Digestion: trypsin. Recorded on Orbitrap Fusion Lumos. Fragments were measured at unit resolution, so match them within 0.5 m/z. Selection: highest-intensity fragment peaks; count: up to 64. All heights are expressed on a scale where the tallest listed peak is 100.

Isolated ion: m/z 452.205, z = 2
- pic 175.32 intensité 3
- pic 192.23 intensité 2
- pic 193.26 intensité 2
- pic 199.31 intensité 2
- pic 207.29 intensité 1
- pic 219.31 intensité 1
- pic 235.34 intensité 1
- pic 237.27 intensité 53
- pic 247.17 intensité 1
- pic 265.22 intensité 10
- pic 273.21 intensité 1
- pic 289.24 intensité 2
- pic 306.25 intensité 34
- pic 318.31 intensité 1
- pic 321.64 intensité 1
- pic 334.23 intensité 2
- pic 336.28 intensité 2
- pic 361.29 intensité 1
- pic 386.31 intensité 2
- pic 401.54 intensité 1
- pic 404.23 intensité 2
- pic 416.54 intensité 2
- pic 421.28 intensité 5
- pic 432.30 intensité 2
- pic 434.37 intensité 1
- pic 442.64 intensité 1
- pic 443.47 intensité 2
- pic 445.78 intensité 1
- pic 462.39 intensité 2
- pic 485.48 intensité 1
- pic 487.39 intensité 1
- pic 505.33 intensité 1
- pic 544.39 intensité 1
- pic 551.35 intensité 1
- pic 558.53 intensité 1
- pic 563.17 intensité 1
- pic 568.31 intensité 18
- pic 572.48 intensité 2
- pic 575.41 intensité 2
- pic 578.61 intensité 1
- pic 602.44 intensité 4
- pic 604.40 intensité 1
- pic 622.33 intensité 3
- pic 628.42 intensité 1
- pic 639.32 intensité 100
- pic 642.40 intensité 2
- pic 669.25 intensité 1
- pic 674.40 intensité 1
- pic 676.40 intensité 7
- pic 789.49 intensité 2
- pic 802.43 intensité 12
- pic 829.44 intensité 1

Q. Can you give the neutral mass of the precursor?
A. It is 902.395 Da, since (m/z − 1.00728) × 2 gives that value.

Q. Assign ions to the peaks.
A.
175.32	y1
306.25	y2
421.28	y3
568.31	y4
639.32	y5
802.43	y6
265.22	b2
336.28	b3
289.24	y2-17
622.33	y5-17
237.27	a2

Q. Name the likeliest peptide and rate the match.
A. TYAFDMR, probability 0.99

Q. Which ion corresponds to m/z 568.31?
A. The annotation at m/z 568.31 is y4, which stands for the last 4 residues (FDMR), charge 1+.

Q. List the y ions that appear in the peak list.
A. y1, y2, y3, y4, y5 and y6.